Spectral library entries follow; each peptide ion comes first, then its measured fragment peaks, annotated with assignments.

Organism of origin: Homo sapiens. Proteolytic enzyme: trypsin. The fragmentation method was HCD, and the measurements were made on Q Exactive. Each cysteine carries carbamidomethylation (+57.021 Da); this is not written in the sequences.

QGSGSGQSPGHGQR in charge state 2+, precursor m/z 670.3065
peak 145.061 / 4 int. GS
peak 158.093 / 4 a2
peak 168.077 / 8 b2-H2O
peak 169.061 / 6 b2-NH3
peak 175.119 / 14 y1
peak 186.087 / 13 b2
peak 238.082 / 5
peak 255.109 / 7 b3-H2O
peak 256.092 / 8 b3-NH3
peak 267.109 / 4
peak 273.119 / 10 b3
peak 295.103 / 6
peak 303.178 / 6 y2
peak 312.130 / 5 b4-H2O
peak 313.113 / 10 b4-NH3
peak 326.171 / 6
peak 354.141 / 6
peak 360.199 / 33 y3
peak 364.125 / 5
peak 369.685 / 5 y7++
peak 372.150 / 3
peak 381.152 / 4
peak 382.135 / 14
peak 399.162 / 4 b5-H2O
peak 400.146 / 11 b5-NH3
peak 417.171 / 4 b5
peak 421.147 / 4
peak 438.174 / 4
peak 439.157 / 9
peak 456.183 / 6 b6-H2O
peak 462.227 / 6 y9++
peak 474.194 / 7 b6
peak 497.261 / 12 y4
peak 505.741 / 5 y10++
peak 534.253 / 6 y11++
peak 549.206 / 4
peak 554.281 / 14 y5
peak 567.216 / 5
peak 577.770 / 7 y12++
peak 584.241 / 6 b7-H2O
peak 585.232 / 4 b7-NH3
peak 606.280 / 6 y13++
peak 634.306 / 7 y6-NH3
peak 643.288 / 4
peak 643.788 / 8
peak 644.282 / 10
peak 651.332 / 100 y6
peak 652.793 / 27
peak 653.283 / 25
peak 654.254 / 5
peak 661.303 / 81 precursor-H2O++
peak 661.800 / 100 precursor-NH3++
peak 672.262 / 8 b8-NH3
peak 721.341 / 4 y7-NH3
peak 738.364 / 57 y7
peak 849.398 / 4 y8-NH3
peak 866.422 / 10 y8
peak 906.418 / 5 y9-NH3
peak 923.444 / 26 y9
peak 963.393 / 4 b11-NH3
peak 1010.477 / 11 y10
peak 1067.498 / 15 y11
peak 1154.529 / 14 y12
peak 1211.552 / 7 y13
P(correct): 99%